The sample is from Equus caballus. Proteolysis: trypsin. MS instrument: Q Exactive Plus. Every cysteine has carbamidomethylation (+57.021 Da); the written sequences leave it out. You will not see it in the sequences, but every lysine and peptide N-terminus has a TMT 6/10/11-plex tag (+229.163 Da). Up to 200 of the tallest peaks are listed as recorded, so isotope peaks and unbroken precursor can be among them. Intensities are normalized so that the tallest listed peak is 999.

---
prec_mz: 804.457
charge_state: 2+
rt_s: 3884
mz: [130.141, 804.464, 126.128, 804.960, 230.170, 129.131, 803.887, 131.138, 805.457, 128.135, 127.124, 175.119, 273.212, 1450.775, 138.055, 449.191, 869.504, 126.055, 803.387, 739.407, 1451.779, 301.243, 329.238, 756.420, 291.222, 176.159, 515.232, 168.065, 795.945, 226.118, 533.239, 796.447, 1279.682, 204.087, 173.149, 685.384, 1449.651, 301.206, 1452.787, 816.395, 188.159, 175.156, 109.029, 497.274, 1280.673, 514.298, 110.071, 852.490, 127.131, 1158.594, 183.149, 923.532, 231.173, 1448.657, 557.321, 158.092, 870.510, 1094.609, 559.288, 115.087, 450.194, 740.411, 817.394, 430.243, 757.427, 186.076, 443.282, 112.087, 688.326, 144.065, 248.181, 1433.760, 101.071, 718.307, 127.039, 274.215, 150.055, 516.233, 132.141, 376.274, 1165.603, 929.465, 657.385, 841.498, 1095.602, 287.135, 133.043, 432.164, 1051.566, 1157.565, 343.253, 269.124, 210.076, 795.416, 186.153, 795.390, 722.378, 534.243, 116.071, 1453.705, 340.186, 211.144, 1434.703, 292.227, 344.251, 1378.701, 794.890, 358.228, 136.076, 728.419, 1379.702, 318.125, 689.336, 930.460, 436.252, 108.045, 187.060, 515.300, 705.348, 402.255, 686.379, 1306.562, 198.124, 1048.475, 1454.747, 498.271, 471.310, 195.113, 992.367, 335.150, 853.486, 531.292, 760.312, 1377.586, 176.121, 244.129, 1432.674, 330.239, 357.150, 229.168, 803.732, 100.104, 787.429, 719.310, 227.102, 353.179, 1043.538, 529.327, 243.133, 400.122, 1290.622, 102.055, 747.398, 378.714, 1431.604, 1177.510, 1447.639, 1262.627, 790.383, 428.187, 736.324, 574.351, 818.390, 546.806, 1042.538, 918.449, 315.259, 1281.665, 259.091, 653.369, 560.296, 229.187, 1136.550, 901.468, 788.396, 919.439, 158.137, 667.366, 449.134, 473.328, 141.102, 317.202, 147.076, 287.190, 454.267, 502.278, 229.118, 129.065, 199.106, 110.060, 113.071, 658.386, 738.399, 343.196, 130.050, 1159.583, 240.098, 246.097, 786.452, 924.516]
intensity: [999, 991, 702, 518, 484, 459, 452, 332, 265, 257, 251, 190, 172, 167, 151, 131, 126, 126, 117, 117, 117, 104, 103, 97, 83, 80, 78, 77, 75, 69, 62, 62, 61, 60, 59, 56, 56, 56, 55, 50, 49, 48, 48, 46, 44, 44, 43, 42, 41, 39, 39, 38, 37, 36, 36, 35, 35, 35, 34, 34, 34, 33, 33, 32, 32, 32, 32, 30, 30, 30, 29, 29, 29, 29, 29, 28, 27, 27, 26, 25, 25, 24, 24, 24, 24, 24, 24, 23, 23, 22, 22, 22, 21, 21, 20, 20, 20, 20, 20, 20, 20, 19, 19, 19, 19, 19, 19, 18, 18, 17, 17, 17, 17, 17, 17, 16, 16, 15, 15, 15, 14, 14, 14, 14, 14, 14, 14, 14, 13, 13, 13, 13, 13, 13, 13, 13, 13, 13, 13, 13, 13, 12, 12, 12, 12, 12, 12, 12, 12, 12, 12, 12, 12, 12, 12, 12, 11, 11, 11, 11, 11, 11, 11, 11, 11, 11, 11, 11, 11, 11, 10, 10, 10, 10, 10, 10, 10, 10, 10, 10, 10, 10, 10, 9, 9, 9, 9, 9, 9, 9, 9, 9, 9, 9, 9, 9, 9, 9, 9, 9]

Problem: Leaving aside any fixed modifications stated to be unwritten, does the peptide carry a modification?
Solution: No reportable modification.

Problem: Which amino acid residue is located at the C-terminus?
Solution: Arginine (R)

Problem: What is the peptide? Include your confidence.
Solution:
1) VNNQALPQPIER: secure

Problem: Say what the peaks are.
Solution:
175.119  y1
514.298  y4
739.407  y6
852.490  y7
923.532  y8
1279.682  y11
329.238  b1
443.282  b2
557.321  b3
685.384  b4
756.420  b5
869.504  b6
1094.609  b8
158.092  y1-NH3
287.135  y2-NH3
497.274  y4-NH3
722.378  y6-NH3
667.366  b4-H2O
301.243  a1
529.327  a3
657.385  a4
795.945  precursor-NH3++
340.186  internal PIE
357.150  internal NNQ
428.187  internal NNQA
436.252  internal LPQP
101.071  imm(Q)
102.055  imm(E)
112.087  imm(R-NH3)
230.170  cleaved tag
126.128  tag reporter
127.124  tag reporter
127.131  tag reporter
128.135  tag reporter
129.131  tag reporter
130.141  tag reporter
131.138  tag reporter
132.141  tag reporter M+1
176.121  y1 M+1
231.173  cleaved tag M+1
330.239  b1 M+1
515.300  y4 M+1
658.386  a4 M+1
740.411  y6 M+1
757.427  b5 M+1
796.447  precursor-NH3++ M+1
870.510  b6 M+1
1095.602  b8 M+1
Probable co-eluting peptide: AEEEQLLDNCR [z=2] - y2 335.150, y3 449.191, y6 790.383, b5 816.395, y7 918.449